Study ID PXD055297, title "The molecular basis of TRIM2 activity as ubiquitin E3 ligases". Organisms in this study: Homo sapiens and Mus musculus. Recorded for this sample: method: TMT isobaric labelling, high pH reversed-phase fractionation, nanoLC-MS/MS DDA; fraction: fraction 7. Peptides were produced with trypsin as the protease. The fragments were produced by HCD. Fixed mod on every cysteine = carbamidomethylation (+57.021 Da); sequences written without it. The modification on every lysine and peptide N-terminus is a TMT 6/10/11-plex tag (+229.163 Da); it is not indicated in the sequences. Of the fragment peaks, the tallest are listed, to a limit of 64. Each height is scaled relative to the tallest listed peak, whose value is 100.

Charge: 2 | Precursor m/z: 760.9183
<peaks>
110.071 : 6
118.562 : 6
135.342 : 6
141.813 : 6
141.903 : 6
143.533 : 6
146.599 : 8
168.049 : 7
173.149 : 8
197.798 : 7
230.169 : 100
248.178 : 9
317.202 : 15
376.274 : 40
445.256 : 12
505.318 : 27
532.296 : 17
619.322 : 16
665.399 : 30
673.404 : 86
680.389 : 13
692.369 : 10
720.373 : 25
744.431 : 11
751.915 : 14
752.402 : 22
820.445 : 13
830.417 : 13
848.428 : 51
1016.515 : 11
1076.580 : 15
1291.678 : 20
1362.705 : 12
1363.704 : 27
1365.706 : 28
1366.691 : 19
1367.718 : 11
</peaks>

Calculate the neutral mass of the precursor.
The neutral mass is 1519.822 Da, from (m/z − 1.00728) × 2.

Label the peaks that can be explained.
376.274: y1, 505.318: y2, 673.404: y4, 1076.580: y8, 317.202: b1, 445.256: b2, 532.296: b3, 619.322: b4, 720.373: b5, 848.428: b6, 1016.515: b8, 830.417: b6-H2O, 751.915: precursor-H2O(2+), 752.402: precursor-NH3(2+), 230.169: intact tag

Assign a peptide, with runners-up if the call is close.
SQSSTQPAEK
Chance of being right: 99%
Other possibilities: nothing close